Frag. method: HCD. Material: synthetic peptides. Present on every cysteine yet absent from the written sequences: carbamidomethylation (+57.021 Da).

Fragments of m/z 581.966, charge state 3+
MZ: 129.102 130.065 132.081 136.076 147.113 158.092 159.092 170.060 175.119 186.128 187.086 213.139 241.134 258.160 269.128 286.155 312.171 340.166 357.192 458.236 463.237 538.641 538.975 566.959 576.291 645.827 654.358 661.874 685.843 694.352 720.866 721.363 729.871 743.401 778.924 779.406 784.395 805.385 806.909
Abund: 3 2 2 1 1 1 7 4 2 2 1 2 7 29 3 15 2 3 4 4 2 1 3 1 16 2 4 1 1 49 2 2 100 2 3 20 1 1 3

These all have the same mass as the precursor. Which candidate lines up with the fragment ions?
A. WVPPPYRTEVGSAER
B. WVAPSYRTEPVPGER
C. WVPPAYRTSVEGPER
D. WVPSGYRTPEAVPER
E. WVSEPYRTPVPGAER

WVAPSYRTEPVPGER, option B. b and y ions matched in the spectrum: 5 for A, 10 for B, 6 for C, 5 for D and 5 for E.

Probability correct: 99%
Fragment ions: 175.119: y1 | 458.236: y4 | 654.358: y6 | 645.827: y11^2 | 694.352: y12^2 | 463.237: y12^3 | 729.871: y13^2 | 779.406: y14^2 | 286.155: b2 | 357.192: b3 | 720.866: b13^2 | 158.092: y1-NH3 | 685.843: y12-NH3^2 | 721.363: y13-NH3^2 | 258.160: a2 | 576.291: prec-NH3^3 | 136.076: imm. Y | 159.092: imm. W